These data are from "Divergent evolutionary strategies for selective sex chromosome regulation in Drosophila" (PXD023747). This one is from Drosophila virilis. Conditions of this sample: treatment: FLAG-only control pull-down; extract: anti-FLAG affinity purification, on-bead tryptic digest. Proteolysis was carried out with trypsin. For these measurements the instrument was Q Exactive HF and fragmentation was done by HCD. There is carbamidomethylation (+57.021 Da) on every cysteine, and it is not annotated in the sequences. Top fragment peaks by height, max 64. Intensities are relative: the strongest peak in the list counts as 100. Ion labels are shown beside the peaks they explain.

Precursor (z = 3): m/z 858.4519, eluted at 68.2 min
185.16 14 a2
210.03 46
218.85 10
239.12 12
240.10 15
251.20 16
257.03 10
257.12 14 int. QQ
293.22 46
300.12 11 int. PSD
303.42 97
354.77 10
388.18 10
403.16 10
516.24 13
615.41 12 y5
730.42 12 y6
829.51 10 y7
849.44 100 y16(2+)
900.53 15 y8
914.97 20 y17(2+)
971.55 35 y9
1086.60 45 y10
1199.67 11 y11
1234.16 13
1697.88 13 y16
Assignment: LVQQYLMPSDAQIDAAVDQLAKR
Certainty: probable, 90%
Formula: C112H185N31O36S
Mass error: +0.8 ppm
Explained intensity: 50%
Cleavages seen: 9 of 22
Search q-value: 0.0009